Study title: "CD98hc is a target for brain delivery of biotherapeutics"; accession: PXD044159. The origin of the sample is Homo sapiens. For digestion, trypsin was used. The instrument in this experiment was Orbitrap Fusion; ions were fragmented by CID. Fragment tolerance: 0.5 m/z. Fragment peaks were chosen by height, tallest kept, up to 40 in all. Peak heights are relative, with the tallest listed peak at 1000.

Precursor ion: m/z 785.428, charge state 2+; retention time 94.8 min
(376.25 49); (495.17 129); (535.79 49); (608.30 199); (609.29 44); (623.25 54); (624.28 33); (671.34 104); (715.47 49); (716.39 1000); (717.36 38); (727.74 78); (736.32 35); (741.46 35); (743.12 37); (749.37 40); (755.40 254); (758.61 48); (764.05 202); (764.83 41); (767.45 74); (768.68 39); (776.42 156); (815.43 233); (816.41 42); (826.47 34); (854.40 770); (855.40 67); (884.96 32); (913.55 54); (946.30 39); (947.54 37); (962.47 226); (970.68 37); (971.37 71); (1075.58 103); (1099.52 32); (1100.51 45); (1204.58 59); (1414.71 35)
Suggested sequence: DIHELFVPENK(+229.16), 0.99
PTMs: a TMT 6/10/11-plex tag on K11
Theoretical neutral mass: 1568.8401 Da
Intensity explained: 75%
Bond coverage: 7 of 10
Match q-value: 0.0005
From protein: Bifunctional 3'-phosphoadenosine 5'-phosphosulfate synthase 2 (PAPSS2, O95340)
Position in protein: 223-233
Observed mass: 1568.841 Da
Labelled peaks: y1 376.25, y4 716.39, y5 815.43, y6 962.47, y7 1075.58, y8 1204.58, y9^2 671.34, b4 495.17, b5 608.30, b6 755.40, b7 854.40, a7 826.47, precursor-18^2 776.42, b5 iso1 609.29, y4 iso1 717.36, y5 iso1 816.41, b7 iso1 855.40